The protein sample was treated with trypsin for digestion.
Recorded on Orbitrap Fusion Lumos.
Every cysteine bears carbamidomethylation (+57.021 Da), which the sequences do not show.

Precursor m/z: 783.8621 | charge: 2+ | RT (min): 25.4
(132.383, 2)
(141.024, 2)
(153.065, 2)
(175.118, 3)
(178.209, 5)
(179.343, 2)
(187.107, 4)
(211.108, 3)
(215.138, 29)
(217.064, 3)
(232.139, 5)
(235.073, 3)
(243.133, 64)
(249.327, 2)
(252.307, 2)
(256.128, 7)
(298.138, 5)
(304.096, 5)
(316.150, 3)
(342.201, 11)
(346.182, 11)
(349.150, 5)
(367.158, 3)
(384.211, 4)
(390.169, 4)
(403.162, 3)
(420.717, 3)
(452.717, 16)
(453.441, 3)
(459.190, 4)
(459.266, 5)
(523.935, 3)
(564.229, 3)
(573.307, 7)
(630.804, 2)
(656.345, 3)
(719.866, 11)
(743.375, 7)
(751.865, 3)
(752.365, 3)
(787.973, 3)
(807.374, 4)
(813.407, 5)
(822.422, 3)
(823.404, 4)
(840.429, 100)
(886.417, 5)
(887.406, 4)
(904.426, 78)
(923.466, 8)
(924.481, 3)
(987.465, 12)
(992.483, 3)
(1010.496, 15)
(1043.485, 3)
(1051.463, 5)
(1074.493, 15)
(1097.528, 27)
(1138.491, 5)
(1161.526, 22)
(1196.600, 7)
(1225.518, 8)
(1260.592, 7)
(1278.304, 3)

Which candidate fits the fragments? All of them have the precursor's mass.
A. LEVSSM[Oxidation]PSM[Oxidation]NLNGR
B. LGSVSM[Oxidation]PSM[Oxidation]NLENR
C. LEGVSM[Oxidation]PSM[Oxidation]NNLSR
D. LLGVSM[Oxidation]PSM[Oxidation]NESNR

Pick A, LEVSSM[Oxidation]PSM[Oxidation]NLNGR. Number of matched b and y ions: 13 for A, 1 for B, 2 for C and 1 for D.

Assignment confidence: 99%
Fragment annotation: y1 175.118, y2 232.139, y3 346.182, y4 459.266, y5 573.307, y7 807.374, y8 904.426, y8^2 452.717, y9 1051.463, y10 1138.491, y11 1225.518, b2 243.133, b3 342.201, y6-CH4SO 656.345, y7-CH4SO 743.375, y8-CH4SO 840.429, y8-H2O 886.417, y8-NH3 887.406, y8-CH4SO^2 420.717, y9-CH4SO 987.465, y10-CH4SO 1074.493, y11-CH4SO 1161.526, y12-CH4SO 1260.592, a2 215.138, p-CH4SO^2 751.865, int VS 187.107, int SM[Oxidation]-H2O 217.064, int SM[Oxidation] 235.073, int EVS-H2O 298.138, int EVS 316.150, p-CH4SO^2 M+1 752.365